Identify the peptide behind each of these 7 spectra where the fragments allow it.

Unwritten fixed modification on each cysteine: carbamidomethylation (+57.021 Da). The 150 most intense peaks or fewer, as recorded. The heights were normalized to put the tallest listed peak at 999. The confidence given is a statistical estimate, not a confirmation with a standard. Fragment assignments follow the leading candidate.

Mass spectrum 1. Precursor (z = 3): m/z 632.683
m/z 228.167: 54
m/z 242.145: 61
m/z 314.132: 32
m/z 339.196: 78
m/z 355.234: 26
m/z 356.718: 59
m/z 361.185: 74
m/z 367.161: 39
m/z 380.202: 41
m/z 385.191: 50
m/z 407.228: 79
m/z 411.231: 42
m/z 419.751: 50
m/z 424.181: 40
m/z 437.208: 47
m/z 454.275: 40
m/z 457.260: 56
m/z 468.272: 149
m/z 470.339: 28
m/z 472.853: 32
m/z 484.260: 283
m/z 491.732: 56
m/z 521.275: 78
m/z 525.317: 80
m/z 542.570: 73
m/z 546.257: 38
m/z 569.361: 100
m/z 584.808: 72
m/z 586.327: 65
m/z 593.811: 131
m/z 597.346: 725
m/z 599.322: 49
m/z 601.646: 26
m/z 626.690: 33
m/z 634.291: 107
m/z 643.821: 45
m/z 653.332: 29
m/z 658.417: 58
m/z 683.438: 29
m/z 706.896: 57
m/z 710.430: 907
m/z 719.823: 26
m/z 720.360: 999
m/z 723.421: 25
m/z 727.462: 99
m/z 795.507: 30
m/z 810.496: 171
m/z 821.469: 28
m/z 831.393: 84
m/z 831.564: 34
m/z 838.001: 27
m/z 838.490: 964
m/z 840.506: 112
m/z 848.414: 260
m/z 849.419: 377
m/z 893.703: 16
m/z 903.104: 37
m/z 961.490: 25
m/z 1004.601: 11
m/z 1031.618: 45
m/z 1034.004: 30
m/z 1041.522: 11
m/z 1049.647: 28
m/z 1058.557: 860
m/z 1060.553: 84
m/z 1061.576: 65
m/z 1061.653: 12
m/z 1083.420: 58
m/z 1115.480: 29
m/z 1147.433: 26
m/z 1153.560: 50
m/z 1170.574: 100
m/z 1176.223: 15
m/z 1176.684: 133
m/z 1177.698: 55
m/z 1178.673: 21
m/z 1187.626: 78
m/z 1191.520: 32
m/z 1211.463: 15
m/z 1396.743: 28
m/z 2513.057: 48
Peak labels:
- 720.36: y6
- 838.49: b7
- 710.43: b6
- 1058.56: y9
- 597.35: b5
- 484.26: b4
- 848.41: y7
- 810.50: a7
- 468.27: b8^2+
- 1176.68: b10
- 593.81: y10^2+
- 831.39: y7-17
- 407.23: y3
- 521.28: y9-17^2+
- 584.81: y10-18^2+
- 706.90: y12^2+
- 385.19: b3
- 419.75: b7^2+
- 1031.62: b9-17
- 411.23: b7-17^2+
- 626.69: parent-18^3+
- 314.13: internal PDT
- 821.47: b7-17
- 355.23: internal ILQ
- 961.49: y8
- 1041.52: y9-17
Best match: RNNVILQPLQPDTPYK (prob. 0.99)
Calculated monoisotopic mass: 1895.0265 Da; Bond coverage: 9 of 15; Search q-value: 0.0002; Residues the ladder does not order: R1-N3, P11-T13, P14-K16

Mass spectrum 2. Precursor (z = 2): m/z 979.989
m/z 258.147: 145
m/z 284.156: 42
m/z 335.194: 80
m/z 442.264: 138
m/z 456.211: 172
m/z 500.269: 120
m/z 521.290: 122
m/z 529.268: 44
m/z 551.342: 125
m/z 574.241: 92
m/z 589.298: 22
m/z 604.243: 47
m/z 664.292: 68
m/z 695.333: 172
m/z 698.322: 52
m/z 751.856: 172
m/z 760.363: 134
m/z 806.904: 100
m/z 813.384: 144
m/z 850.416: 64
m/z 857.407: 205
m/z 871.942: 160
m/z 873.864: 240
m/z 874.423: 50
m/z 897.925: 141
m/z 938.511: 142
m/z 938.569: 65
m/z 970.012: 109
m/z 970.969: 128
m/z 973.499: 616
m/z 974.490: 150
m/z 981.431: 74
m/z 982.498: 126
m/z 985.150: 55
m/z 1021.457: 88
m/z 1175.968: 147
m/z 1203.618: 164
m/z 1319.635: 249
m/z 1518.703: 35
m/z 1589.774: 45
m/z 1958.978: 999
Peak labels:
- 1958.98: parent
- 973.50: y8
- 857.41: y7-17
- 258.15: b3
- 442.26: b5
- 970.97: parent-18^2+
- 874.42: y7
Best match: LSGIAAENMVVADVYNHR (prob. 0.60); else something else (prob. 0.40)

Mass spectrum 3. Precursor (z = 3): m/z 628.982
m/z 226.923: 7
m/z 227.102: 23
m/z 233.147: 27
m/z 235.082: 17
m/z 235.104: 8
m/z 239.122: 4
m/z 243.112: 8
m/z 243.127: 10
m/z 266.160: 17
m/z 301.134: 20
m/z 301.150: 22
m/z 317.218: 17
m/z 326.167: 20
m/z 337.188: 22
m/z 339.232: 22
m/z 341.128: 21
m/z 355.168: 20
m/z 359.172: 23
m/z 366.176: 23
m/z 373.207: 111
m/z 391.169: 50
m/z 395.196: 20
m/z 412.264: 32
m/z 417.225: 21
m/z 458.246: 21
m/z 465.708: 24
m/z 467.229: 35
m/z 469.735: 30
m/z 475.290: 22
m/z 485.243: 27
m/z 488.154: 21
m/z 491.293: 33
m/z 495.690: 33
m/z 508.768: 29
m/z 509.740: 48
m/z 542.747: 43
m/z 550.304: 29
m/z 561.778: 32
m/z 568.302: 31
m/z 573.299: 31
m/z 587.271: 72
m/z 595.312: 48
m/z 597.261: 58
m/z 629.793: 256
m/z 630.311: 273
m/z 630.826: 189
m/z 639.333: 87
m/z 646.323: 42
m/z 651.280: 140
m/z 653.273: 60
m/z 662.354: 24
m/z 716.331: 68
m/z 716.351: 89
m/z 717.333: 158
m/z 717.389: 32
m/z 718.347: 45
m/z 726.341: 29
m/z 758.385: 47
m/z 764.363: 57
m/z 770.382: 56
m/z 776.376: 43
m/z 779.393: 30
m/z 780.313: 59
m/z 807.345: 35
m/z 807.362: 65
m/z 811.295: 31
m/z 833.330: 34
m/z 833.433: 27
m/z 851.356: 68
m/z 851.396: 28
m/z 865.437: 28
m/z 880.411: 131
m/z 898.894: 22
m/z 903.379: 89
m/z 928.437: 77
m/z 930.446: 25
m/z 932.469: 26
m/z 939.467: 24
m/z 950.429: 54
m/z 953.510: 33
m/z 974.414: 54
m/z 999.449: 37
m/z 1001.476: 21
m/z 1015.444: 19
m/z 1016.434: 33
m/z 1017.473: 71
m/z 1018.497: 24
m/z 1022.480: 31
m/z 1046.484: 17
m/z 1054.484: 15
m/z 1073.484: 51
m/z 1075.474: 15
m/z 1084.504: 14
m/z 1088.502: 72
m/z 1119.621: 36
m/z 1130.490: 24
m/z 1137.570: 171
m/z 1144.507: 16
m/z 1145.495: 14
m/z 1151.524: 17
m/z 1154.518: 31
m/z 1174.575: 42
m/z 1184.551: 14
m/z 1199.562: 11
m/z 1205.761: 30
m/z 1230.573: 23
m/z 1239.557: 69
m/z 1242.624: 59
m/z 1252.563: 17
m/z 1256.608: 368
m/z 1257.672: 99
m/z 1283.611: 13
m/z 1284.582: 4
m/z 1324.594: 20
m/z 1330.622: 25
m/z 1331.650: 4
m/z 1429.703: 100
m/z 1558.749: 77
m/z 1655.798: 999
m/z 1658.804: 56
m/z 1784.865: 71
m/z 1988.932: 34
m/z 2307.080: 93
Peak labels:
- 1655.80: y15
- 717.33: y7
- 880.41: y8
- 373.21: y3
- 1429.70: y13
- 639.33: internal PEVLEA
- 1558.75: y14
- 1088.50: y10
- 1017.47: y9
- 999.45: y9-18
- 568.30: internal PEVLE
- 573.30: y5
- 1330.62: y12
- 359.17: y7^2+
- 243.11: y4-17^2+
Best match: TKPEVLEAHYGSAEPEK (prob. 0.99)
Calculated monoisotopic mass: 1883.9265 Da; Bond coverage: 10 of 16; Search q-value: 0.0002; Residues the ladder does not order: T1-K2, L6-E7, G11-S12, A13-E14, P15-K17

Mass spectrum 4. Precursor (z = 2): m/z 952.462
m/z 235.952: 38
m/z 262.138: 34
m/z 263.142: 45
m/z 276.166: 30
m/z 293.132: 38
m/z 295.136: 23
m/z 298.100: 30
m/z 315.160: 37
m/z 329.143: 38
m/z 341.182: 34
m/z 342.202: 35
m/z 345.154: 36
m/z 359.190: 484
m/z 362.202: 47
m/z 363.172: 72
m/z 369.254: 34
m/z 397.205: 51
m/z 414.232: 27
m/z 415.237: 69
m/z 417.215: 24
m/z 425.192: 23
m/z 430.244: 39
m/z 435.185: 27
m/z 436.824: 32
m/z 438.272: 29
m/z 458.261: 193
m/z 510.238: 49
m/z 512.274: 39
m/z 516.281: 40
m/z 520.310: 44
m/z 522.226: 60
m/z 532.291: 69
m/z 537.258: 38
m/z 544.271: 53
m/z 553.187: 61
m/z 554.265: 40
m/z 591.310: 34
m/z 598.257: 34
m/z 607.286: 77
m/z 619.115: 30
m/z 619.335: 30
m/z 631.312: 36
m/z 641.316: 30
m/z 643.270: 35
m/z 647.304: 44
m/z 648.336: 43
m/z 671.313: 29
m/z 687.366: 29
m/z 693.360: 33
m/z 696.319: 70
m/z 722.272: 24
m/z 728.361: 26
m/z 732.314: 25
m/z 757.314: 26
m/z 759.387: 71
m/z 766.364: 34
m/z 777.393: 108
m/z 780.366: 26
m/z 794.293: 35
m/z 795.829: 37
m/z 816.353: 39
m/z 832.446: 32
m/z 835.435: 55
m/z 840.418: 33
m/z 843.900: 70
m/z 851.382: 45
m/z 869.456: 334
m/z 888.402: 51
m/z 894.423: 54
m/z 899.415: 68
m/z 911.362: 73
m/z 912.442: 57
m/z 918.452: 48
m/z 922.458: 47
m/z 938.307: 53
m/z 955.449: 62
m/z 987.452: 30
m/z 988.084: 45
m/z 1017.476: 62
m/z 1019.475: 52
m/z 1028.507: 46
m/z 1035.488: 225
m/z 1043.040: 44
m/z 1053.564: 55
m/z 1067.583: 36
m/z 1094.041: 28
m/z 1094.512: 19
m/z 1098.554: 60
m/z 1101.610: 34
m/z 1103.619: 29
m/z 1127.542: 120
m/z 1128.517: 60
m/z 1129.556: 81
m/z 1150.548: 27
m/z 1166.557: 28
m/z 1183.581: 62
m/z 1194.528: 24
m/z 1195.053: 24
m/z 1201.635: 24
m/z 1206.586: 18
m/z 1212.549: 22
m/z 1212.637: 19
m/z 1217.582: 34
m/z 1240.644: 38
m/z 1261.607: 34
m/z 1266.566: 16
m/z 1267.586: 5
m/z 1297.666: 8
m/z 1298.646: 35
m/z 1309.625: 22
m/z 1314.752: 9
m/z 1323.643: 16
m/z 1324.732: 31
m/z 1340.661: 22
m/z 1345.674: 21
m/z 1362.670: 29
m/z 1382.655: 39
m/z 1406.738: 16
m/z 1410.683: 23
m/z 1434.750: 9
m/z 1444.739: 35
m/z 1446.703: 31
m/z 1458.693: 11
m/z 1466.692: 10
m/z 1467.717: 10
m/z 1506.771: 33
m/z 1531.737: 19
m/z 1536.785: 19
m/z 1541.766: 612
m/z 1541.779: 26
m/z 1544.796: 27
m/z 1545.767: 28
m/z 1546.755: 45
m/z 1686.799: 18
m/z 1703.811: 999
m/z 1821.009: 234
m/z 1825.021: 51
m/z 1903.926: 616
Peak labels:
- 1903.93: parent
- 1541.77: y13
- 359.19: y3
- 869.46: y7
- 1035.49: b10
- 458.26: y4
- 1127.54: y9
- 777.39: b8
- 607.29: b6
- 363.17: b4
- 759.39: b8-18
- 415.24: internal PFGL
- 1017.48: b10-18
- 1240.64: y10
- 345.15: b4-18
- 1444.74: y12
- 262.14: y2
- 341.18: y3-18
- 1446.70: b13
- 1545.77: b14
- 1297.67: y11
Best match: AFGSPFGLEEPQWVPDK (prob. 0.99)
Calculated monoisotopic mass: 1902.9152 Da; Bond coverage: 9 of 16; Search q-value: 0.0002; Residues the ladder does not order: A1-S4, P11-W13, D16-K17

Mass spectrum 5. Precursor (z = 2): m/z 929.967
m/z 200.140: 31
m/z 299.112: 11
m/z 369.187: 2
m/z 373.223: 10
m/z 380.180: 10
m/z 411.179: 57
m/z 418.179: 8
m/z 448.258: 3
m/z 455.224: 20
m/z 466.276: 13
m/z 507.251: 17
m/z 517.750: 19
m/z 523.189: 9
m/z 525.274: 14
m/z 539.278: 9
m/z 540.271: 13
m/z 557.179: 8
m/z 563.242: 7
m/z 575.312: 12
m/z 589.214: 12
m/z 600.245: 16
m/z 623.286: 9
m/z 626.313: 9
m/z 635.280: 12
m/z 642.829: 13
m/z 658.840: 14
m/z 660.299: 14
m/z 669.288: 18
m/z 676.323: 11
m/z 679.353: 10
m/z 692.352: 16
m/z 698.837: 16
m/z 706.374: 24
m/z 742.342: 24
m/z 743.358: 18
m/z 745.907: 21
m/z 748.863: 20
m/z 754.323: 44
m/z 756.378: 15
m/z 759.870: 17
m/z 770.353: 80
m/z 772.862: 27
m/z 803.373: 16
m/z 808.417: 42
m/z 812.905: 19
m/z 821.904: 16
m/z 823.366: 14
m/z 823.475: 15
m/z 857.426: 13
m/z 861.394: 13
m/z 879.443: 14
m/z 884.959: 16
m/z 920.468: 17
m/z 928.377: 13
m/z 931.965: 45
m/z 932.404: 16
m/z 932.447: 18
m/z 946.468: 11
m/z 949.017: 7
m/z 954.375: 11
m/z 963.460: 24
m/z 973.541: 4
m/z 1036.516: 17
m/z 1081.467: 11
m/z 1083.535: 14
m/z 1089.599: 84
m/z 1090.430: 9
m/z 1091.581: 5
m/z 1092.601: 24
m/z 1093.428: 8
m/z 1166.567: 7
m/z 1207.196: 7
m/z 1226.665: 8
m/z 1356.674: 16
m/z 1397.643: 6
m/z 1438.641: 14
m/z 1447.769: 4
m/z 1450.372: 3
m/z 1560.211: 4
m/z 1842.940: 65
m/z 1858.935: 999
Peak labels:
- 1858.94: parent
- 1089.60: y10
- 770.35: b6
- 808.42: y7
- 200.14: y2-18
- 963.46: b8-17
- 517.75: b9-17^2+
- 879.44: y8
- 1226.67: y11
Best match: CAKCLHPLANETFVAK (prob. 0.60); else something else (prob. 0.40)

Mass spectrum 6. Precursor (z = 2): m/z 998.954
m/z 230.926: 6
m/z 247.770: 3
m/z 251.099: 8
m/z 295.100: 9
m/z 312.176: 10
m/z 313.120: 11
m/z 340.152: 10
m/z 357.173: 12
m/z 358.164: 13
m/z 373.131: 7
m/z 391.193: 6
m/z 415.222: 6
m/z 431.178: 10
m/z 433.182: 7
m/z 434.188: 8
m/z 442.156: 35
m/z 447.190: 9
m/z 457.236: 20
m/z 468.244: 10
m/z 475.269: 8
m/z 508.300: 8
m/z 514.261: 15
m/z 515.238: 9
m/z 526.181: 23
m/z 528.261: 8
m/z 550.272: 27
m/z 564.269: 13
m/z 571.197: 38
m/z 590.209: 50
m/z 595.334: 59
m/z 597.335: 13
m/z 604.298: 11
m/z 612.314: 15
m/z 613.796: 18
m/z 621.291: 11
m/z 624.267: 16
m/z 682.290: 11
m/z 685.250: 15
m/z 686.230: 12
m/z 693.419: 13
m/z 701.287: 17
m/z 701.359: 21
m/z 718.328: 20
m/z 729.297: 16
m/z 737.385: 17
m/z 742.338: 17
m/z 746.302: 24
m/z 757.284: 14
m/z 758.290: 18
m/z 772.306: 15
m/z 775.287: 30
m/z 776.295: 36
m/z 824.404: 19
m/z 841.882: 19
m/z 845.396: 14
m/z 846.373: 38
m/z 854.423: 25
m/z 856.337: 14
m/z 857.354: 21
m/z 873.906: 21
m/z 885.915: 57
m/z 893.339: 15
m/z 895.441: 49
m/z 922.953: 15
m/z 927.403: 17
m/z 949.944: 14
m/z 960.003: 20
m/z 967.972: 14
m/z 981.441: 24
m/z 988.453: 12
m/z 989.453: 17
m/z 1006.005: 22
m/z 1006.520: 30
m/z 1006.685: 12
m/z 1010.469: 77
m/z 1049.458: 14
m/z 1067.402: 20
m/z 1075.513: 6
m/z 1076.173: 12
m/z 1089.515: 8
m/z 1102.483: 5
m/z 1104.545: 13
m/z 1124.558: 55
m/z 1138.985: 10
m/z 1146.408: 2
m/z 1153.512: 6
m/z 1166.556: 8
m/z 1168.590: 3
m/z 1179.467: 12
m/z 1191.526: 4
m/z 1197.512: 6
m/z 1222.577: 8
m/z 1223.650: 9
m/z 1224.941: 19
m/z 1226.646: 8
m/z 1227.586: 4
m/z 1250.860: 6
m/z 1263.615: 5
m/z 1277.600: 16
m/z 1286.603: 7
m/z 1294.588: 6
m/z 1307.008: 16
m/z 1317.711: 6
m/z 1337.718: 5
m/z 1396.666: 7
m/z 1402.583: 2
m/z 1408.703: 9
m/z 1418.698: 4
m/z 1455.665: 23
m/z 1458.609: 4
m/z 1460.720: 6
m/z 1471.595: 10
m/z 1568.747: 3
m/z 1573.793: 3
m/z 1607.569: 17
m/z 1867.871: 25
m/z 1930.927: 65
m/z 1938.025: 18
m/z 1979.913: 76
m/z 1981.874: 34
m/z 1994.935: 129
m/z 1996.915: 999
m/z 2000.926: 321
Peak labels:
- 1996.92: parent
- 1010.47: y9
- 595.33: y5
- 895.44: y8
- 571.20: b6-18
- 442.16: b5-18
- 775.29: b7
- 1867.87: y17
- 824.40: y7
- 757.28: b7-18
- 312.18: y2
- 1471.60: b14-18
- 1408.70: y12
- 508.30: y4
- 1402.58: b13
Best match: ESGGEEWVLDANDSPVHR (prob. 0.90)
Calculated monoisotopic mass: 1995.8922 Da; Bond coverage: 9 of 17; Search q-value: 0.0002; Residues the ladder does not order: S2-E6, V8-L9, N12-D13, P15-V16, H17-R18

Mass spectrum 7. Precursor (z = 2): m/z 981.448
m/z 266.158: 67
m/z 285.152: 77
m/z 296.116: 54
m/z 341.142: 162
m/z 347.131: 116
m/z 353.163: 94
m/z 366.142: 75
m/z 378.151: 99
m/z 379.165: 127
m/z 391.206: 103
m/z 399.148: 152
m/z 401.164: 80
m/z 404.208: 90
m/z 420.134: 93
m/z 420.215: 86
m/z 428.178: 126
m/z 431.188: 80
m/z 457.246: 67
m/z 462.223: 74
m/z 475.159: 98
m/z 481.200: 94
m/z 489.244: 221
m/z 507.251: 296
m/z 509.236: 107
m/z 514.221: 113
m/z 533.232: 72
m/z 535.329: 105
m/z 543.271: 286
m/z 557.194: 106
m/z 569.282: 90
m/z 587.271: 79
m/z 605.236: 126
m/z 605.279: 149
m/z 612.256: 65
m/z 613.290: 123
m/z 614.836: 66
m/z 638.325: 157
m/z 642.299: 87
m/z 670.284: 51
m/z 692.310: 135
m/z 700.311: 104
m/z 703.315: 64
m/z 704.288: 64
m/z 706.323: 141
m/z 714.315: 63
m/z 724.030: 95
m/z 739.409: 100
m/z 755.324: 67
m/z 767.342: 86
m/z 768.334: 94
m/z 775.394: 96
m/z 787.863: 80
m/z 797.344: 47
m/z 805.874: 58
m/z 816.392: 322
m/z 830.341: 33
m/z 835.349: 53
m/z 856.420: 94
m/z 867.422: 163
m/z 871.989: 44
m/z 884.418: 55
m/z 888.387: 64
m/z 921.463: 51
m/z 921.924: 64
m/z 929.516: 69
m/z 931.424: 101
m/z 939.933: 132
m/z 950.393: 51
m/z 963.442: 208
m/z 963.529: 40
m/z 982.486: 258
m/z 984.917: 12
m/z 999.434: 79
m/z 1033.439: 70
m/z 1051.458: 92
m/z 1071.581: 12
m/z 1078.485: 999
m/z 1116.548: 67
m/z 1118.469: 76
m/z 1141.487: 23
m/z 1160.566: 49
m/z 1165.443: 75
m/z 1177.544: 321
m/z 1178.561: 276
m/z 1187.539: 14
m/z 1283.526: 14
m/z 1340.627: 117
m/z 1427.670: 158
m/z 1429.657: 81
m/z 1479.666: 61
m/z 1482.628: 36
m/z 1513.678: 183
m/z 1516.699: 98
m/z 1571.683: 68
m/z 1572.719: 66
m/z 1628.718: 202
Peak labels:
- 1078.49: y8
- 816.39: y6
- 1177.54: y9
- 543.27: y4
- 963.44: y7
- 1628.72: y14
- 1427.67: y11
- 1340.63: y10
- 557.19: internal CCVH
- 856.42: a9
- 420.13: internal CCV
- 767.34: b8-18
- 999.43: b10
- 1571.68: y13
- 703.32: y5
- 714.32: y11^2+
- 805.87: y14-18^2+
- 884.42: b9
Best match: GLYGGSSYVDFLCCVHK (prob. 0.99)
Calculated monoisotopic mass: 1960.8812 Da; Bond coverage: 10 of 16; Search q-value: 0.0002; Residues the ladder does not order: G1-Y3, G5-S6, C14-K17

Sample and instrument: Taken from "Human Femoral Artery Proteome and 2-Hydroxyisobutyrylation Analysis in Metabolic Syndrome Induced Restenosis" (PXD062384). Sample organism: Homo sapiens. The study examines how metabolic syndrome relates to restenosis after stenting in peripheral arterial disease, profiling the proteome and lysine 2-hydroxyisobutyrylation (Khib) in human femoral artery tissue. Whole-proteome and Khib-modified peptide analyses were performed on restenotic vessels from patients with and without metabolic syndrome. Enzyme used for proteolysis: trypsin. The experiment used timsTOF Pro as its mass spectrometer. Where isotope peaks gave a fragment's charge, it was converted to its singly charged m/z.